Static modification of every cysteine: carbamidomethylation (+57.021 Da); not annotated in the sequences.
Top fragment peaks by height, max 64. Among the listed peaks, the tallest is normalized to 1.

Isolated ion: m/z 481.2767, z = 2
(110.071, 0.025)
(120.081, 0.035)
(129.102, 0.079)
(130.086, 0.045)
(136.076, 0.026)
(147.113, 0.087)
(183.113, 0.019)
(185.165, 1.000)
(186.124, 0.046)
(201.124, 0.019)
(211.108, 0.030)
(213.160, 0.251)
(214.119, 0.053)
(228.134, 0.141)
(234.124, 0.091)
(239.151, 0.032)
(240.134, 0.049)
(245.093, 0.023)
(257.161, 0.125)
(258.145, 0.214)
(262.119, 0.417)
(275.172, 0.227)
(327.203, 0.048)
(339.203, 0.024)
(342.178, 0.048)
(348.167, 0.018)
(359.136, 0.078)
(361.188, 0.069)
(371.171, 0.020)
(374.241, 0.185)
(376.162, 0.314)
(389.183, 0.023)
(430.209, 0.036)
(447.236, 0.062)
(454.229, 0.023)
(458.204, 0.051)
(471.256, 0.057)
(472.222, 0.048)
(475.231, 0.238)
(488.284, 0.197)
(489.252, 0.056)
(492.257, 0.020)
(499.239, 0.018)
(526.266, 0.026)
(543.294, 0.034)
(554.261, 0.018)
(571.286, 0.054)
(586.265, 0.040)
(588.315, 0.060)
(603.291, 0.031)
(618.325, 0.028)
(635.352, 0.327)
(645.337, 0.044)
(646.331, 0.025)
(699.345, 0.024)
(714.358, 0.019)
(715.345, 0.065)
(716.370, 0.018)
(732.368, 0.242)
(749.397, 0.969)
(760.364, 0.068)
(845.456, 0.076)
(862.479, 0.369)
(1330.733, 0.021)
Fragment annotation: 147.113 is y1 +K, 275.172 is y2 +Q, 374.241 is y3 +V, 488.284 is y4 +N, 635.352 is y5 +F, 749.397 is y6 +N, 862.479 is y7 +L, 213.160 is b2 +VL, 327.203 is b3 +N, 588.315 is b5 +FN, 129.102 is y1-H2O, 130.086 is y1-NH3, 257.161 is y2-H2O, 258.145 is y2-NH3, 471.256 is y4-NH3, 618.325 is y5-NH3, 732.368 is y6-NH3, 845.456 is y7-NH3, 571.286 is b5-NH3, 185.165 is a2, 186.124 is int NV-CO, 214.119 is int NV, 228.134 is int LN, 234.124 is int NF-CO, 262.119 is int NF, 342.178 is int NVQ, 361.188 is int FNV, 376.162 is int NFN, 475.231 is int NFNV, 120.081 is imm(F)
Call: VLNFNVQK (firm, 99%)
PTMs: none
Formula: C44H72N12O12
Calculated monoisotopic mass: 960.5393 Da
Precursor mass error: -0.4 ppm
Share of listed intensity explained: 84%
Cleavages seen: 7 of 7
Protein: Major facilitator superfamily (MFS) profile domain-containing protein (g.13609, A0A1B6ETL8)
Residues: 321-328
Order not fixed by the main ion series: none

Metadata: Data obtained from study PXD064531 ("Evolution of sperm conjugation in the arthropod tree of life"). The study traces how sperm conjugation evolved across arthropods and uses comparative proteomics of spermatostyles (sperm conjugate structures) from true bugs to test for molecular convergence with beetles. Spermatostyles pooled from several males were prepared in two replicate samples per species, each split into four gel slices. Sample conditions: organism: Cuerna striata; material: spermatostyles (pooled from several males); extract: SDS-PAGE gel slice, in-gel tryptic digest; fraction: gel slice 3. Digestion: trypsin. Recorded on Orbitrap Fusion Lumos.